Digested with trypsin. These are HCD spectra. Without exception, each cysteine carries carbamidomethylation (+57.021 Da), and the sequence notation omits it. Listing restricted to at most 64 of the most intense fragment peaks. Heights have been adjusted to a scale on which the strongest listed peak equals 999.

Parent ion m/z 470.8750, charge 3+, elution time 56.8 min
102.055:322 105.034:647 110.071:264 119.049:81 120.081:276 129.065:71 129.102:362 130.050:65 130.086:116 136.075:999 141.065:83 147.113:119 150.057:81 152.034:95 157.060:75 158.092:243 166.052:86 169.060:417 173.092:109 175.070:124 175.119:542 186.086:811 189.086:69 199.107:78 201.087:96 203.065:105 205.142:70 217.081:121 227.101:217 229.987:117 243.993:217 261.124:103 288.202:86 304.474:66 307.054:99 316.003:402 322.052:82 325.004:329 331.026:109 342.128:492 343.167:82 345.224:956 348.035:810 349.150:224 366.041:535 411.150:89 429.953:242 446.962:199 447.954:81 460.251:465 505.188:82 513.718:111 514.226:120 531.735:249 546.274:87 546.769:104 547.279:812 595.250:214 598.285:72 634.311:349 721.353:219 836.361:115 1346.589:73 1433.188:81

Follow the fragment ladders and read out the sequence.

The neutral mass calculated from the precursor m/z 470.8750 and charge 3+ is 1409.603 Da.

In the y series, reading runs from the C-terminus and begins at water plus a proton (19.018):
y1 175.119: +156.101 = R
y2 288.202: +113.083 = L/I
y3 345.224: +57.022 = G
y4 460.251: +115.027 = D
y5 547.279: +87.028 = S
y6 634.311: +87.032 = S
y7 721.353: +87.042 = S
y8 836.361: +115.008 = D
MH+ - last y ion: 574.25 = a gap, not read here

Reading from the N-terminal end, the b series starts at a proton (1.007):
b2 186.086: +185.079 = a gap consistent with A + N, or G + Q
b3 349.150: +163.064 = Y

The complement of y 836.361 lies 226.11 from b 349.150: a gap consistent with E + P

Sequence with mass gaps: [185.079 Da]Y[226.11 Da]DSSSDGLR. Each L may be isoleucine.

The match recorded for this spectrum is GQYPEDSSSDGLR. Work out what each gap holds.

GQ accounts for the 185.079 gap (calc. 185.080).
PE accounts for the 226.11 gap (calc. 226.095).
The peptide's calculated mass is 1409.606 Da.

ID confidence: 0.99
Matched peaks:
175.119 y1
288.202 y2
345.224 y3
460.251 y4
547.279 y5
634.311 y6
721.353 y7
836.361 y8
531.735 y10^2
186.086 b2
349.150 b3
169.060 b2-NH3
158.092 a2
157.060 int. SS-H2O
175.070 int. SS
199.107 int. PE-CO
203.065 int. DS
227.101 int. PE
261.124 int. YP
342.128 int. PED
505.188 int. YPED
102.055 imm E
136.075 imm Y